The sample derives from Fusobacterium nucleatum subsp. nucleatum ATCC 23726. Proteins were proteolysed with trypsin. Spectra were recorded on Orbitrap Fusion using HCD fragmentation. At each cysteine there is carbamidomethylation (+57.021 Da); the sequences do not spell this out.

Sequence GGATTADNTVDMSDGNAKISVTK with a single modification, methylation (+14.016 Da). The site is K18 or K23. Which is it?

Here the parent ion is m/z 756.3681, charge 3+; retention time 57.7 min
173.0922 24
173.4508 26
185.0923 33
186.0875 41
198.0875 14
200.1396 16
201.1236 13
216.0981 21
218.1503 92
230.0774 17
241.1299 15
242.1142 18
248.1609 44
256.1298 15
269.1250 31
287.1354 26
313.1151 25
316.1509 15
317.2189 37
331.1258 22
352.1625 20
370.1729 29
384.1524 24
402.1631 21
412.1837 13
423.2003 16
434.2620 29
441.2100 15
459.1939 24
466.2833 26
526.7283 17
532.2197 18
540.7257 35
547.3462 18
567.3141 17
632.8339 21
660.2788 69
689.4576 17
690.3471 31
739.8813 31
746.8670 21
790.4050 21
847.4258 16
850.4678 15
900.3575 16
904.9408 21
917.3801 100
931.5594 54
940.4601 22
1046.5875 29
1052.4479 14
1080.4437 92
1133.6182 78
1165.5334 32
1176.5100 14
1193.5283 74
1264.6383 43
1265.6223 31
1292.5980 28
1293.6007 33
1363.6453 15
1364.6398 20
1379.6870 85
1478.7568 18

y2 at 248.1609, y4 at 434.2620 and y5 at 547.3462 will fit K18 but will not fit K23. The site is K18, and the peptide is written GGATTADNTVDMSDGNAK(me)ISVTK.

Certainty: 0.90
Labelled peaks: 186.0875 [b3]; 248.1609 [y2]; 269.1250 [b4-H2O]; 287.1354 [b4]; 313.1151 [internal DNT-H2O]; 316.1509 [internal TVD]; 331.1258 [internal DNT]; 370.1729 [b5-H2O]; 402.1631 [internal TADN]; 434.2620 [y4]; 441.2100 [b6-H2O]; 466.2833 [y9++]; 547.3462 [y5]; 567.3141 [y11++]; 632.8339 [y12++]; 689.4576 [y6]; 690.3471 [y13++]; 739.8813 [y14++]; 790.4050 [y15++]; 847.4258 [y16++]; 904.9408 [y17++]; 931.5594 [y9]; 940.4601 [y18++]; 1046.5875 [y10]; 1133.6182 [y11]; 1379.6870 [y13]; 1478.7568 [y14]